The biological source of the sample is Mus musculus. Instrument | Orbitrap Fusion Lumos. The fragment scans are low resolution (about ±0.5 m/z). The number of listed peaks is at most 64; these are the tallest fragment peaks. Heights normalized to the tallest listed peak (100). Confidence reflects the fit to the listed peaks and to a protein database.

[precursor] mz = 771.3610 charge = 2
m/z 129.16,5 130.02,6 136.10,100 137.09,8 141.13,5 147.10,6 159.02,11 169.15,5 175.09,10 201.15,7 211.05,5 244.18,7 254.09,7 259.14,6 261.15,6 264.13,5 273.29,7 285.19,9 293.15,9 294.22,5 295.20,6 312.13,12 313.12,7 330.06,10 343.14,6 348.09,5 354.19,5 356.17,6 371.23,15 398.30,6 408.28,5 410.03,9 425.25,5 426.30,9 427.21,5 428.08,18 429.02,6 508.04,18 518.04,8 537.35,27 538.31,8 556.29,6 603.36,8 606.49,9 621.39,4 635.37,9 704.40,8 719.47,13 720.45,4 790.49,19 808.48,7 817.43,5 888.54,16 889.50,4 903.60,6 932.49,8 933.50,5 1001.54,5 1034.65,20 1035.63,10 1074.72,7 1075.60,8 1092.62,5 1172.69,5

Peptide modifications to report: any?
Yep: phosphorylation on S9 and phosphorylation on S11.

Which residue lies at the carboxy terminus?
Arginine, symbol R.

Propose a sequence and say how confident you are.
- ASIGNIALS[Phospho]PS[Phospho]PVR (0.99)

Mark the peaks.
  175.09 y1
  371.23 y3
  635.37 y5
  159.02 b2
  556.29 b6
  354.19 y3-NH3
  537.35 y5-H3PO4
  704.40 y6-H3PO4
  817.43 y7-H3PO4
  888.54 y8-H3PO4
  1001.54 y9-H3PO4
  1172.69 y11-H3PO4
  141.13 b2-H2O
  254.09 b3-H2O
  312.13 b4-NH3
  425.25 b5-H2O
  426.30 b5-NH3
  244.18 a3